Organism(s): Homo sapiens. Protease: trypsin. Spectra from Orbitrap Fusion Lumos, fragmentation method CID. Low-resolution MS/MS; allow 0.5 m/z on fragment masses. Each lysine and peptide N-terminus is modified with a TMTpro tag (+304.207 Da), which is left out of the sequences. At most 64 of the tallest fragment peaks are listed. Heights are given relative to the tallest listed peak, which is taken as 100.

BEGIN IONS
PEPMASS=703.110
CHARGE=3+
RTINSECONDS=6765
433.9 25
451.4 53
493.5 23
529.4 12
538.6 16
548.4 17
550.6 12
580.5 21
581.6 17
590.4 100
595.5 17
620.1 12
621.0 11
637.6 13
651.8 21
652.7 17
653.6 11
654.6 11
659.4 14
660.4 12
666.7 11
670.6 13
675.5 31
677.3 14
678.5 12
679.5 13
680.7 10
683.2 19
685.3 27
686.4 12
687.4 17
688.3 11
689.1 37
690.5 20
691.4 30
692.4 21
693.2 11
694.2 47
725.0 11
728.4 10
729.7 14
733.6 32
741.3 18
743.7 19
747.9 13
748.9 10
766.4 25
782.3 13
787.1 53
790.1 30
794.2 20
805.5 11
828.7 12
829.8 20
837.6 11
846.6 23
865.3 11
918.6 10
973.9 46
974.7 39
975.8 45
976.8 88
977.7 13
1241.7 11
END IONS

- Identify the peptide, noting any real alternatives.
  1) EKPLLIFEILQR: probable, 95%

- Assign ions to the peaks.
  [(529.4, "y4"), (805.5, "y6"), (918.6, "y7"), (1241.7, "y10"), (433.9, "b2 2+"), (595.5, "b5 2+"), (651.8, "b6 2+"), (790.1, "b8 2+"), (846.6, "b9 2+"), (837.6, "y11 2+ or b9-H2O 2+")]

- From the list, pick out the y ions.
  y4, y6, y7 and y10.

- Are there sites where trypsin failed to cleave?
  Zero.

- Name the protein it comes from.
  RNA polymerase II-associated protein 3 (RPAP3, Q9H6T3), residues 606 to 617.

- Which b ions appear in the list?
  b2, b5, b6, b8 and b9.